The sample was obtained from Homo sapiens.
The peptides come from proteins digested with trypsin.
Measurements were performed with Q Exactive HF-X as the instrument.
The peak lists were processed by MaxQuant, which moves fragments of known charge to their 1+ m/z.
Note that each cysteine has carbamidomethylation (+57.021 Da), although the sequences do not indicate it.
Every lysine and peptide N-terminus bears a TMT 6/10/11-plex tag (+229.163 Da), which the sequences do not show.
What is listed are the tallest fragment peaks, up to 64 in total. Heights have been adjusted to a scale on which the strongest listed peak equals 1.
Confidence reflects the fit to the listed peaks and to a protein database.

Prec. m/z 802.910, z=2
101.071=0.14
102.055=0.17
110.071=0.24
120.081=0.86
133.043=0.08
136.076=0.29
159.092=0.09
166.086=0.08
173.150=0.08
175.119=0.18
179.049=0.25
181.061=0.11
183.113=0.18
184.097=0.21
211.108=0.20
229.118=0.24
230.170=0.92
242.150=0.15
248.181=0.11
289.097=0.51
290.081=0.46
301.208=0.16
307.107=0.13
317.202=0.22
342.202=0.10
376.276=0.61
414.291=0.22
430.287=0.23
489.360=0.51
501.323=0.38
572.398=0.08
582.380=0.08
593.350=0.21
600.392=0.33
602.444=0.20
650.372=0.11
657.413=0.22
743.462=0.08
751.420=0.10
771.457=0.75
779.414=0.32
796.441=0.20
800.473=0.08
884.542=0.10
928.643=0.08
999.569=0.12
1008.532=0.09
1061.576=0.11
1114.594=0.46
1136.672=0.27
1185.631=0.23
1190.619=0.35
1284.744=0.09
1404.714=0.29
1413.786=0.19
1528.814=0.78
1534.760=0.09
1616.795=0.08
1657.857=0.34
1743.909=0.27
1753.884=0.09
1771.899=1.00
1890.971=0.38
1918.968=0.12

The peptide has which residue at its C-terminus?
C (cysteine).

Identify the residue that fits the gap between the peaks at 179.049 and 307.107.
gap=128.058; residue=glutamine (Q); residue mass=128.059

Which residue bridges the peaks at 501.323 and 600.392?
Gap 99.069: valine (V), residue mass 99.068.

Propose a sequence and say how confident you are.
ALSVGNIDDALQC (prob. 99%)

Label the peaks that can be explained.
101.071 -> Imm-Q, 133.043 -> Imm-C(cam), 179.049 -> y1, 230.170 -> intact tag, 289.097 -> y2-H2O, 290.081 -> y2-NH3, 301.208 -> b1, 307.107 -> y2, 414.291 -> b2, 501.323 -> b3, 572.398 -> a4, 582.380 -> b4-H2O, 600.392 -> b4, 657.413 -> b5, 743.462 -> a6, 771.457 -> b6, 884.542 -> b7, 999.569 -> b8, 1114.594 -> b9, 1185.631 -> b10

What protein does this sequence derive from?
Stress-induced-phosphoprotein 1 (STIP1, P31948), residues 14 to 26.

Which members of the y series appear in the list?
y1 and y2.